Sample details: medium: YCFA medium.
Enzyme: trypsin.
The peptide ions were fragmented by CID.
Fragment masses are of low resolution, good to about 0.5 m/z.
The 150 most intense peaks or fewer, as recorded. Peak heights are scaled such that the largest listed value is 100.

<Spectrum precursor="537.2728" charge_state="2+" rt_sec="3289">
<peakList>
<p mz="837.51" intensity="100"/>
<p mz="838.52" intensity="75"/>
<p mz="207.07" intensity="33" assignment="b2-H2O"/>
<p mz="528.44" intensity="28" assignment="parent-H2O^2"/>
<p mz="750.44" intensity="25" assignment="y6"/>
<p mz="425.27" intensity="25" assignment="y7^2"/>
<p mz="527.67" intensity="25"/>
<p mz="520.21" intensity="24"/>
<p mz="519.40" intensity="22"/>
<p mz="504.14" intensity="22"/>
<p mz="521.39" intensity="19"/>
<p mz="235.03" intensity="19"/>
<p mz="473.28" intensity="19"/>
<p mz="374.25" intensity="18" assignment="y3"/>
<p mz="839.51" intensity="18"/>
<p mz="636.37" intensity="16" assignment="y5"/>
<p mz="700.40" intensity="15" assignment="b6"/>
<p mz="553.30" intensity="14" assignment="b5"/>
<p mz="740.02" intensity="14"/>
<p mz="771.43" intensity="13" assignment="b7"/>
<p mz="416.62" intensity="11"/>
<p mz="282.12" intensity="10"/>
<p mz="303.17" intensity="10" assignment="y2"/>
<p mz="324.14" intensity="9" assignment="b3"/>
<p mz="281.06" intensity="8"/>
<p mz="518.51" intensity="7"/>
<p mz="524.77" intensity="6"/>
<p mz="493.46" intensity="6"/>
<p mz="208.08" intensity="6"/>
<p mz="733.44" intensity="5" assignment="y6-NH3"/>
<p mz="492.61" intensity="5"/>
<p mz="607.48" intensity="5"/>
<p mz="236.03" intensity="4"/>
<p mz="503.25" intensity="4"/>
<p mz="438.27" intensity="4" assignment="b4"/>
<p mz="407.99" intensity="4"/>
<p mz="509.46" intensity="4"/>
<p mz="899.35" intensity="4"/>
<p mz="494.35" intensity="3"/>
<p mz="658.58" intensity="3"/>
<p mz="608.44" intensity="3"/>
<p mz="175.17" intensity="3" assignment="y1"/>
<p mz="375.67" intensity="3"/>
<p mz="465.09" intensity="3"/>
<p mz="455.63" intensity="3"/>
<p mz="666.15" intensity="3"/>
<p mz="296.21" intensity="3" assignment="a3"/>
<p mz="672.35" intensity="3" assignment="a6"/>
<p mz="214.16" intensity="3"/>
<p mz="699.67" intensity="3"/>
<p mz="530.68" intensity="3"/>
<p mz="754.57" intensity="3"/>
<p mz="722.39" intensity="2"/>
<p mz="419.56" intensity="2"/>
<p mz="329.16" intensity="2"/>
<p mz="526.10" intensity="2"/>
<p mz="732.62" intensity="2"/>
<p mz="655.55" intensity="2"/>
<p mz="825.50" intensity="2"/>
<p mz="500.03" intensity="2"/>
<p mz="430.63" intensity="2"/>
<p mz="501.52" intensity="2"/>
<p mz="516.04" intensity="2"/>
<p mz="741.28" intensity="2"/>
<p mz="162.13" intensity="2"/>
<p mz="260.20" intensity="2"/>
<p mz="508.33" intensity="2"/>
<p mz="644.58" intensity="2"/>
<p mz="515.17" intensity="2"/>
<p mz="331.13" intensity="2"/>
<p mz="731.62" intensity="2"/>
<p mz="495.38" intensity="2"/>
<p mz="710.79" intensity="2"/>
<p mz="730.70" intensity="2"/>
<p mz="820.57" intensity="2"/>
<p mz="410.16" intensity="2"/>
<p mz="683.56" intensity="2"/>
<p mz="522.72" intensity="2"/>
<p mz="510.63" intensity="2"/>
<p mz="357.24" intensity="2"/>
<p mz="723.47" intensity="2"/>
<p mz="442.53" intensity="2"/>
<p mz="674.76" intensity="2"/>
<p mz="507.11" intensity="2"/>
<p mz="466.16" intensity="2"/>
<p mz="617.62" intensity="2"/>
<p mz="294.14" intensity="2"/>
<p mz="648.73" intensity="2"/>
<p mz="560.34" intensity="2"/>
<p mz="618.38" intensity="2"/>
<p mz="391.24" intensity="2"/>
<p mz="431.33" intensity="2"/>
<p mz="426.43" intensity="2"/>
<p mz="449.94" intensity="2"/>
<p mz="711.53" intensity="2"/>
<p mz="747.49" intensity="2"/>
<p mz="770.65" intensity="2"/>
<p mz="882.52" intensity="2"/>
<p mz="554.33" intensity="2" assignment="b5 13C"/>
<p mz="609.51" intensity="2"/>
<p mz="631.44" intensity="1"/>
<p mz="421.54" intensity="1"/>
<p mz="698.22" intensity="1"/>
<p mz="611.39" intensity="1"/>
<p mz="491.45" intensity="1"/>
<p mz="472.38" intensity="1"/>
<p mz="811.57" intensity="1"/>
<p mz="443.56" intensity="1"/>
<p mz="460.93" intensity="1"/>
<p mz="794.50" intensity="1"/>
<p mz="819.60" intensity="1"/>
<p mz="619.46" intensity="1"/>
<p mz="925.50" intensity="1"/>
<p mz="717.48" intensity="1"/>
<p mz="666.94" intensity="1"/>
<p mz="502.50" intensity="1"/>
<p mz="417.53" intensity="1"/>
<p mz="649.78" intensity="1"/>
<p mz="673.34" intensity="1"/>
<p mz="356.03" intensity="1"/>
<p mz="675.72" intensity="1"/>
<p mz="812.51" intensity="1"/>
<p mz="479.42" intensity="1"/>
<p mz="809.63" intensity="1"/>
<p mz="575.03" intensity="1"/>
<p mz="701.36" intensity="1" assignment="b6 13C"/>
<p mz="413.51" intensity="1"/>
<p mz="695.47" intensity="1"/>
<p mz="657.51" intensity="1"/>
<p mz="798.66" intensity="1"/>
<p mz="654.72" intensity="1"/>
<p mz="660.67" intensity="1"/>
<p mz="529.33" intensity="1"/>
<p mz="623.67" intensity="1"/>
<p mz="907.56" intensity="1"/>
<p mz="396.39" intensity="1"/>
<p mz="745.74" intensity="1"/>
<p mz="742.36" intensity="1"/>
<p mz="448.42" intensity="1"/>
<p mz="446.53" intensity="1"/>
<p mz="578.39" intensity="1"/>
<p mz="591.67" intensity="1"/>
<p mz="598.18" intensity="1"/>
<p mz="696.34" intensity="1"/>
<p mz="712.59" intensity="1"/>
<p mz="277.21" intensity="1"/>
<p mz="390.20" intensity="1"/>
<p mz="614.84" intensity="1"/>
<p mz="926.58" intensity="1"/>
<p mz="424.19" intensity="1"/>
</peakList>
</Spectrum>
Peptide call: (pyro)-QIVNDFAQR
Estimated probability: 99%
Mods: cyclisation to pyroglutamate on the N-terminus; Molecular formula: C47H72N14O15; Calculated mass: 1072.5302 Da; Cleavages seen: 7 of 8; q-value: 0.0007; Protein match: Trigger factor (tig, A0A1M6FL79)